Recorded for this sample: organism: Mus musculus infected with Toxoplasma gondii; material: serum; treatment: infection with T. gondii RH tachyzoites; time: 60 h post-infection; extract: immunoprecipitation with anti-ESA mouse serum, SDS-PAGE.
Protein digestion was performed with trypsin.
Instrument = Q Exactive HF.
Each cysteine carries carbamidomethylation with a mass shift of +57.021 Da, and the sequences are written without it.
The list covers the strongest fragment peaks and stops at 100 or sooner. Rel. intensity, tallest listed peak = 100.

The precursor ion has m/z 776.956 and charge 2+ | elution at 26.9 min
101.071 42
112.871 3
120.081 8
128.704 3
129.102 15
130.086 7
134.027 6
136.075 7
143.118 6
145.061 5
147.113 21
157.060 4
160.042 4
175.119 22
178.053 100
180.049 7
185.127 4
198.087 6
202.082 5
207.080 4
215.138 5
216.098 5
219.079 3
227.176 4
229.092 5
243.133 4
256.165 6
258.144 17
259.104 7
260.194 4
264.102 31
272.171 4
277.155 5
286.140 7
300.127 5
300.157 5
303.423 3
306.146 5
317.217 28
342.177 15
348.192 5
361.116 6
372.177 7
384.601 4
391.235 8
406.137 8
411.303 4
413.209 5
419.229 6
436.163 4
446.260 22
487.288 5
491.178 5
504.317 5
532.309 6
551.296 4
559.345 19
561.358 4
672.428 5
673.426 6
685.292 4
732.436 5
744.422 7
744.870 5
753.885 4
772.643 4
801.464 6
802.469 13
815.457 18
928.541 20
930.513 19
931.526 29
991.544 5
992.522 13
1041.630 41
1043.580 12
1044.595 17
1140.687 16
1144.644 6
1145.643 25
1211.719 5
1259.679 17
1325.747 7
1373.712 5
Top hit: INNAVLLAVELLDR (99%)
PTMs: none
Elemental formula: C69H121N19O21
Calculated mass: 1551.8984 Da
Backbone bonds with an ion: 8 of 13
Measured neutral mass: 1551.897 Da
Order not fixed by the main ion series: I1-N2, V9-D13
Assignments: y9+ at 1041.630, y1+ at 175.119, y8+ at 928.541, y7+ at 815.457, y10+ at 1140.687, b3+ at 342.177, y6+ at 744.422, y12+ at 1325.747, y11+ at 1211.719, b4+ at 413.209